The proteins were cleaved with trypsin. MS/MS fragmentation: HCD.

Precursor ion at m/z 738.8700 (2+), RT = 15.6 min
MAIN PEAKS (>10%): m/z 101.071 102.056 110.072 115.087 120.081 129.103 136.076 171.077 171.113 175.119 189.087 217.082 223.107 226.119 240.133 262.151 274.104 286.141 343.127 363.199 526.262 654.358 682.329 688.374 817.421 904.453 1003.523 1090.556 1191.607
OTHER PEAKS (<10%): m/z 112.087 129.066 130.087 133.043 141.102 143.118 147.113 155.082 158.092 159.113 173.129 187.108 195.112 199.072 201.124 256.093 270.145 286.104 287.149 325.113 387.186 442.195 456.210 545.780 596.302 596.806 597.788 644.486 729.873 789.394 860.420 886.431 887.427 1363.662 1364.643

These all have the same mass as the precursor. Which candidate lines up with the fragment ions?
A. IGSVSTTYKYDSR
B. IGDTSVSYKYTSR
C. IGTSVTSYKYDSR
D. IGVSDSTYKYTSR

IGDTSVSYKYTSR, option B.

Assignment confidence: very high, 99%
Peak labels: 112.087 R-17 immonium, 136.076 Y immonium, 143.118 a2, 158.092 y1-17, 159.113 internal SV-28, 171.077 internal TS-18, 171.113 b2, 175.119 y1, 187.108 internal SV, 189.087 internal TS, 199.072 internal DT-18, 217.082 internal DT, 256.093 internal GDT-18, 262.151 y2, 274.104 internal GDT, 286.141 b3, 363.199 y3, 387.186 b4, 456.210 b5-18, 526.262 y4, 545.780 y9^2+, 596.302 y10^2+, 596.806 y10^2+ 13C, 654.358 y5, 682.329 y12^2+, 729.873 parent-18^2+, 817.421 y6, 887.427 y7-17, 904.453 y7, 1003.523 y8, 1090.556 y9, 1191.607 y10, 1363.662 y12